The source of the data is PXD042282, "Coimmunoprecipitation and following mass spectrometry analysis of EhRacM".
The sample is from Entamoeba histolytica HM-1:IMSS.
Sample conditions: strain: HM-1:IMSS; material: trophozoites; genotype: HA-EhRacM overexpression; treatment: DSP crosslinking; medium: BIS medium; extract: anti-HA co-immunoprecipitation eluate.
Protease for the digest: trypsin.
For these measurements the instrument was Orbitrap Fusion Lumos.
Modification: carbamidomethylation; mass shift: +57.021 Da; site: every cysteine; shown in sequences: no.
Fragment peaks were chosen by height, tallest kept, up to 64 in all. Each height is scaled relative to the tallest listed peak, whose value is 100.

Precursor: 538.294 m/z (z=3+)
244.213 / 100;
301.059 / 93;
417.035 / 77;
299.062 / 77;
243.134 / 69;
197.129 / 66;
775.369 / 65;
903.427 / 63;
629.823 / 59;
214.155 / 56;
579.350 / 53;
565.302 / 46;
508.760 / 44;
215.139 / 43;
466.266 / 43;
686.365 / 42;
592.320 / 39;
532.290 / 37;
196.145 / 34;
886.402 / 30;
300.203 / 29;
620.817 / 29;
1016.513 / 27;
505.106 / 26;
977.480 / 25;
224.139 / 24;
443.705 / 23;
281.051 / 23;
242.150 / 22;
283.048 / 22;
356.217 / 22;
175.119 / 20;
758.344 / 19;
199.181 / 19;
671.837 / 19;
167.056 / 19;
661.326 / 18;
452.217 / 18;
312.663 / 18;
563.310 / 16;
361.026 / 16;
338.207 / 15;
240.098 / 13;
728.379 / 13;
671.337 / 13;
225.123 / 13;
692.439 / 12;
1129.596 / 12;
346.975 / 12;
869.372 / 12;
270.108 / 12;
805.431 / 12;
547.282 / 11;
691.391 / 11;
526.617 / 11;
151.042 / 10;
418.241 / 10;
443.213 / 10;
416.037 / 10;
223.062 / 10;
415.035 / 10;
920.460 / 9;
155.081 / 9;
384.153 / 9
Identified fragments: {"internal IE": 243.13, "y6": 775.37, "y7": 903.43, "y10^2+": 629.82, "a2": 214.16, "b5-H2O": 579.35, "y9^2+": 565.30, "y8^2+": 508.76, "internal IE-CO": 215.14, "b4-H2O": 466.27, "y11^2+": 686.37, "prec-H2O^3+": 532.29, "y7-NH3": 886.40, "y10-H2O^2+": 620.82, "y8": 1016.51, "b2-H2O": 224.14, "y7-NH3^2+": 443.71, "b2": 242.15, "internal IIE": 356.22, "y6-NH3": 758.34, "y5": 661.33, "y7^2+": 452.22, "b3-NH3": 338.21, "b2-NH3": 225.12, "b6-H2O": 692.44, "y9": 1129.60, "y4": 547.28, "y3": 418.24, "y7-H2O^2+": 443.21}
Interpretation: QIIELLQNNERDK
Est. probability: 0.99
Monoisotopic mass: 1611.8580 Da
Intensity explained: 51%
Bond coverage: 9 of 12
From protein: Actin, putative (EHI_008780, C4M0P2)
Neutral mass: 1611.860 Da